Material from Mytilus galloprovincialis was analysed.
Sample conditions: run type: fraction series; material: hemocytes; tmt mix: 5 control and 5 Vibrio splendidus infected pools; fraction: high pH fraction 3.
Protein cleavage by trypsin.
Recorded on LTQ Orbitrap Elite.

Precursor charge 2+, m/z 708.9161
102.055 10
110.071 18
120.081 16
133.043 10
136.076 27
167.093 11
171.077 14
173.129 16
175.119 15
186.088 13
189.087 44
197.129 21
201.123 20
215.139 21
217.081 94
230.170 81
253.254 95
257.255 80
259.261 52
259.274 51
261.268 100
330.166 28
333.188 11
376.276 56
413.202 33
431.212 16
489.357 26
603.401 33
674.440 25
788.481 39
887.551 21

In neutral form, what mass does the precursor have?
M = (m/z − 1.00728) × 2 = 1415.818 Da.

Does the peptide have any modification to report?
Yes, modified as follows: a TMT 6/10/11-plex tag on K11.

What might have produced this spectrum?
SELTVVNANIK[TMT6plex] 99%

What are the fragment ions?
* 102.055 = imm(E)
* 189.087 = a2
* 217.081 = b2
* 230.170 = whole tag
* 330.166 = b3
* 376.276 = y1
* 413.202 = b4-H2O
* 431.212 = b4
* 489.357 = y2
* 603.401 = y3
* 674.440 = y4
* 788.481 = y5
* 887.551 = y6

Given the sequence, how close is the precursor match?
Taking 708.9166 as the calculated m/z, the error equals -0.7 ppm.